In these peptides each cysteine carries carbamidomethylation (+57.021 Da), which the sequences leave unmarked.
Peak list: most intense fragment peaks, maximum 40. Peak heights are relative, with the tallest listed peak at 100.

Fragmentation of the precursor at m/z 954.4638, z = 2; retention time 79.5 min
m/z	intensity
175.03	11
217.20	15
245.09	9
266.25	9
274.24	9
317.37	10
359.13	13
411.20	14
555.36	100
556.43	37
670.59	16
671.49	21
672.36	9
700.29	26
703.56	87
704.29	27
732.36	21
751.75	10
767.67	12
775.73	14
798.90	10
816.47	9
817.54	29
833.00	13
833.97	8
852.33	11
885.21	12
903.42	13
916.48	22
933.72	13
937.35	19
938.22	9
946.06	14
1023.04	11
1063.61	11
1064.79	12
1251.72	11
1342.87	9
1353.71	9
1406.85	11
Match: MLNSGPGGMM(ox)VFDPALVR - 0.90 / MLNSGPGGM(ox)MVFDPALVR - 0.10
The site of the modification is ambiguous.
Mods: oxidation on M10
Precursor mass error: +1.4 ppm
Intensity explained: 54%
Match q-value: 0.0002
Order taken from the database: M1-L2, S4-G5, P6-G7, G8-M9, P14-L16
Peaks accounted for (top candidate):
175.03  y1+
217.20  a2+
245.09  b2+
274.24  y2+
359.13  b3+
555.36  y5+
556.43  y5+ 13C
670.59  y6+
703.56  y13++
775.73  y15++
817.54  y7+
916.48  y8+
1063.61  y9+
1251.72  y11+
1353.71  b13+

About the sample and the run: Organism of origin: Methylorubrum extorquens PA1. Proteins were proteolysed with trypsin. Acquisition: HCD on Orbitrap Fusion. Expect fragment mass errors of up to 0.5 m/z.